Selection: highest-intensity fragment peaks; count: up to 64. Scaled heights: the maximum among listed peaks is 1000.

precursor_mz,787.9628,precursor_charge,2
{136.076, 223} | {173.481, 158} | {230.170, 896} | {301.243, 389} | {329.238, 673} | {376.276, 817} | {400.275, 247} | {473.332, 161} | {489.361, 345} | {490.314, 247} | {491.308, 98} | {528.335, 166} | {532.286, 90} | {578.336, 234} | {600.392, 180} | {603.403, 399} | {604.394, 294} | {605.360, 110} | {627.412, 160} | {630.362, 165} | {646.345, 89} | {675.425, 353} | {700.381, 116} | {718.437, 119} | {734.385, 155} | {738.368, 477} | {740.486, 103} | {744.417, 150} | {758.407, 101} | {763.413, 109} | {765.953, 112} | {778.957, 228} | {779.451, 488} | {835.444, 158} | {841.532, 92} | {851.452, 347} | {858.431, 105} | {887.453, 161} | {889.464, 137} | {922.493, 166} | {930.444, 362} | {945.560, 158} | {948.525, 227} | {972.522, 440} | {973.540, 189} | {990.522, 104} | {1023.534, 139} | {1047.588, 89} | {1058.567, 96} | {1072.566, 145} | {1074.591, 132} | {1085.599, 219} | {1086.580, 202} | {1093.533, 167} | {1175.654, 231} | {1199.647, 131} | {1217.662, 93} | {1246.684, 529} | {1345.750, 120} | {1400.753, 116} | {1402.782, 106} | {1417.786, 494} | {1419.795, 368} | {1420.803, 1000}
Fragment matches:
230.170  cleaved tag
301.243  a1
329.238  b1
376.276  y1
400.275  b2
473.332  a3
489.361  y2
603.403  y3
630.362  b4
718.437  y4
744.417  b5
778.957  precursor-H2O++
779.451  precursor-NH3++
945.560  y6
972.522  b7
1058.567  a8
1074.591  y7
1086.580  b8
1175.654  y8
1199.647  b9
1246.684  y9
Possible sequences:
- [+229.1629]-VATENLDNIK[+229.1629] 99%
Modifications: a TMT 6/10/11-plex tag on the N-terminus and a TMT 6/10/11-plex tag on K10; Molecular formula: C63[13C]8H121N15[15N]2O22; Mass error: +1.9 ppm; Bond coverage: 9 of 9; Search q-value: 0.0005; Protein: T-complex protein 1 subunit epsilon (CHLRE_03g156750v5, A8J7J2); Residues: 139-148; Taxon: Chlamydomonas reinhardtii; Neutral mass: 1573.911 Da; Order not fixed by the main ion series: none

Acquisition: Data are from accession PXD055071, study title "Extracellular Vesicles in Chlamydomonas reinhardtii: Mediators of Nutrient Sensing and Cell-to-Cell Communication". The analysed material came from Chlamydomonas reinhardtii. The sample: material: extracellular vesicles from culture medium. The protease used was trypsin. Note that the data were acquired on Orbitrap Fusion with HCD fragmentation.